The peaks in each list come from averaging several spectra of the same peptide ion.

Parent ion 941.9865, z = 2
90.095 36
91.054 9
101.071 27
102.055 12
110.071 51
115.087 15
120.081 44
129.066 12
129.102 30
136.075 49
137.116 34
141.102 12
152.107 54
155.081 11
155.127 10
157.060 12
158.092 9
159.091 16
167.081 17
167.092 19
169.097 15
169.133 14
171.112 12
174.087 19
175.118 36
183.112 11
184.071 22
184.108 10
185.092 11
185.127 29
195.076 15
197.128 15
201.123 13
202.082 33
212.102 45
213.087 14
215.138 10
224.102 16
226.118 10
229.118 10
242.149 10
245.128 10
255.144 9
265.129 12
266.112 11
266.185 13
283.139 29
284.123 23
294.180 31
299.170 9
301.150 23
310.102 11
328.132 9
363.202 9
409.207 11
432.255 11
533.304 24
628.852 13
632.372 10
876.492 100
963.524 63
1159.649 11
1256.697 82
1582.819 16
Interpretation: NSVPNDPK[Crotonyl]SPFVTSGIR [99%]
Modified residues: crotonylation on K8 | Molecular formula: C83H131N23O27 | Bond coverage: 10 of 16 | Protein match: Serine hydroxymethyltransferase (glyA, P0A825) | Taxon: Escherichia coli | Order taken from the database: N1-S2, P4-D6, P10-F11, S14-I16
Marked peaks: 120.081 (F immonium), 158.092 (y1-NH3), 167.081 (int(SP-H2O)), 169.133 (int(VP-CO)), 171.112 (int(GI)), 174.087 (a2), 175.118 (y1), 183.112 (int(VT-H2O)), 184.071 (b2-H2O), 184.108 (int(PN-CO)), 185.092 (int(SP)), 197.128 (int(VP)), 201.123 (int(VT)), 202.082 (b2), 212.102 (int(PN)), 213.087 (int(DP)), 245.128 (int(PF)), 266.185 (int(PK[Crotonyl]-CO)), 283.139 (b3-H2O), 284.123 (b3-NH3), 294.180 (int(PK[Crotonyl])), 301.150 (b3), 409.207 (int(DPK[Crotonyl])), 432.255 (y4), 533.304 (y5), 628.852 (y11^2), 632.372 (y6), 876.492 (y8), 963.524 (y9), 1159.649 (y10), 1256.697 (y11), 1582.819 (y14)

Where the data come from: The sample derives from Escherichia coli. Fragmentation used: HCD.